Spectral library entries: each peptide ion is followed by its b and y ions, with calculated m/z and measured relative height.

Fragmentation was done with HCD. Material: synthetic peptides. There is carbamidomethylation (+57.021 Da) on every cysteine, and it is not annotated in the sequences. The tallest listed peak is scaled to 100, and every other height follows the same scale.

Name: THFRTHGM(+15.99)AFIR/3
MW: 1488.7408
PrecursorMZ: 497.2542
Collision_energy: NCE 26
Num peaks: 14
175.119 8 y1
239.114 39 b2
390.699 7 b6^2
419.209 7 b7^2
492.727 6 b8^2
506.309 7 y4
528.246 3 b9^2
552.790 8 y9^2
601.780 3 b10^2
626.324 100 y10^2
694.854 6 y11^2
710.365 7 y6
780.390 2 b6
847.424 6 y7

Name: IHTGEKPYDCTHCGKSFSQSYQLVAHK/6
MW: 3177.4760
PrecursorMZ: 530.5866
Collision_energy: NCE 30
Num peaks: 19
147.113 14 y1
227.642 7 y4^2
251.150 85 b2
284.172 47 y2
348.214 4 y6^2
352.198 11 b3
355.209 89 y3
409.219 2 b4
454.277 100 y4
473.261 4 y8^2
480.551 3 b12^3
521.254 8 b9^2
538.262 14 b5
567.361 76 y5
695.420 15 y6
702.644 9 b18^3
720.322 9 b12^2
745.330 15 b19^3
774.341 15 b20^3

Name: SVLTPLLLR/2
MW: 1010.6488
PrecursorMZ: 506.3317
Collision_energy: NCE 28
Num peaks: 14
175.119 2 y1
187.108 47 b2
288.203 1 y2
300.192 19 b3
306.216 35 y5^2
356.739 5 y6^2
401.239 15 b4
401.287 2 y3
413.281 1 y7^2
514.371 3 y4
611.424 100 y5
712.472 50 y6
825.556 80 y7
924.624 1 y8

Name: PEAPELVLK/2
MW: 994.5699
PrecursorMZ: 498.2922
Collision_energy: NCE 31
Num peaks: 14
147.113 53 y1
227.103 100 b2
260.197 33 y2
298.140 48 b3
349.726 11 y6^2
359.265 6 y3
472.349 8 y4
524.235 5 b5
637.319 17 b6
698.445 64 y6
736.388 18 b7
769.482 92 y7
849.472 5 b8
898.524 54 y8

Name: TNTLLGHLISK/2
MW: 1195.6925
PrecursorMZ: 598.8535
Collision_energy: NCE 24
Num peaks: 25
147.113 22 y1
216.098 61 b2
234.145 47 y2
317.146 49 b3
347.229 14 y3
384.242 1 y7^2
425.743 1 b8^2
430.230 29 b4
440.784 4 y8^2
460.313 11 y4
491.308 44 y9^2
525.801 1 b10^2
543.314 16 b5
548.330 21 y10^2
597.372 18 y5
600.335 3 b6
654.393 100 y6
737.394 6 b7
767.477 82 y7
850.478 11 b8
880.561 33 y8
963.562 27 b9
981.609 43 y9
1050.594 7 b10
1095.652 1 y10

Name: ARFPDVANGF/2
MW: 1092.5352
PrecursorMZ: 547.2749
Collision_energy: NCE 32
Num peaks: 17
166.086 47 y1
223.108 29 y2
228.146 9 b2
294.150 2 b5^2
337.151 4 y3
343.685 3 b6^2
375.214 7 b3
379.203 3 b7^2
436.225 1 b8^2
464.735 8 b9^2
472.267 1 b4
587.294 100 b5
686.362 80 b6
757.399 64 b7
866.404 1 y8
871.442 34 b8
928.464 16 b9

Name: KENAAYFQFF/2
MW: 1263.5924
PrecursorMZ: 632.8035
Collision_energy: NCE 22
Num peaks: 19
166.086 29 y1
258.145 1 b2
313.155 62 y2
339.166 2 b6^2
372.188 2 b3
412.701 8 b7^2
441.213 8 y3
443.225 5 b4
476.730 22 b8^2
514.262 17 b5
550.264 25 b9^2
588.282 10 y4
677.325 39 b6
751.345 6 y5
822.382 2 y6
824.394 22 b7
952.452 100 b8
1007.462 1 y8
1099.521 28 b9

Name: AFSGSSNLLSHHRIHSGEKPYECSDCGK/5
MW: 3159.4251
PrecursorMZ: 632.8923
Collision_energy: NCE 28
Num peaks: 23
147.113 28 y1
204.134 18 y2
219.113 100 b2
306.145 10 b3
364.165 57 y3
479.192 6 y4
551.270 9 b11^2
558.210 34 y9^2
596.968 7 b17^3
641.621 9 y16^3
687.307 45 y17^3
726.255 10 y6
732.994 16 y18^3
762.004 61 y19^3
799.699 59 y20^3
812.400 10 b22^3
837.394 16 y21^3
855.297 15 y7
875.408 25 y22^3
904.419 23 y23^3
933.429 20 y24^3
1018.360 12 y8
1115.413 18 y9